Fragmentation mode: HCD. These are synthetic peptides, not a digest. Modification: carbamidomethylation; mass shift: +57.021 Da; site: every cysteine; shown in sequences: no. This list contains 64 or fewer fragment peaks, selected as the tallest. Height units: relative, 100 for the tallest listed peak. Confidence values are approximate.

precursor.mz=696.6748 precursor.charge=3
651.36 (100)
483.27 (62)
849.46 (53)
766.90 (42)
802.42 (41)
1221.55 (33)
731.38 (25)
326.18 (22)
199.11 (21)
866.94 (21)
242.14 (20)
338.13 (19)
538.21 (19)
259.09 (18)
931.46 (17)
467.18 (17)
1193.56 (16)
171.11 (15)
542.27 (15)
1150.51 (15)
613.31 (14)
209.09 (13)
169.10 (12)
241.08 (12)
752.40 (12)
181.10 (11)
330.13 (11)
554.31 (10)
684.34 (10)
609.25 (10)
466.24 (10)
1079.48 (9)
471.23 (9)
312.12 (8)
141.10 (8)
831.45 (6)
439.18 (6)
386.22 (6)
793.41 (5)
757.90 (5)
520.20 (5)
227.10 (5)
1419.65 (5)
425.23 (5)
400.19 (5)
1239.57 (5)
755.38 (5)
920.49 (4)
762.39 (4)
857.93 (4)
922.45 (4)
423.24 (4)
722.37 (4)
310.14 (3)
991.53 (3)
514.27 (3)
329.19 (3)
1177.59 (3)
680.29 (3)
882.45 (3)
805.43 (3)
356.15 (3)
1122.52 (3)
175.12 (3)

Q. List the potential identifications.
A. {"EPEEAAAGRGEAAPTPAPGPGR": "99%"}

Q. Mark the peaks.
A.
141.10,int(AP-CO)
169.10,int(AP)
175.12,y1
199.11,a2
209.09,b2-H2O
227.10,b2
241.08,int(EE-H2O)
242.14,y5^2+
259.09,int(EE)
312.12,int(EEA-H2O)
326.18,y7^2+
329.19,y3
330.13,int(EEA)
338.13,b3-H2O
356.15,b3
386.22,y4
400.19,int(GRGE)
425.23,y9^2+
466.24,y5-NH3
467.18,b4-H2O
483.27,y5
538.21,b5-H2O
554.31,y6
609.25,b6-H2O
651.36,y7
680.29,b7-H2O
722.37,y16-H2O^2+
731.38,y16^2+
752.40,y8
757.90,y17-H2O^2+
766.90,y17^2+
793.41,y18-H2O^2+
802.42,y18^2+
831.45,y9-H2O
849.46,y9
857.93,y19-H2O^2+
866.94,y19^2+
920.49,y10
922.45,y20-H2O^2+
931.46,y20^2+
991.53,y11
1079.48,b11-H2O
1150.51,b12-H2O
1177.59,y13
1221.55,b13-H2O
1239.57,b13
1419.65,b15-H2O

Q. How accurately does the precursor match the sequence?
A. The expected m/z is 696.6750, making the error -0.3 ppm.

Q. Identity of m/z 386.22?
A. What appears at m/z 386.22 is y4, namely the last 4 residues (GPGR), charge 1+.

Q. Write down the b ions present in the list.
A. b2, b3 and b13.

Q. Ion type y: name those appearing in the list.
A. y1, y3, y4, y5, y6, y7, y8, y9, y10, y11, y13, y16, y17, y18, y19 and y20.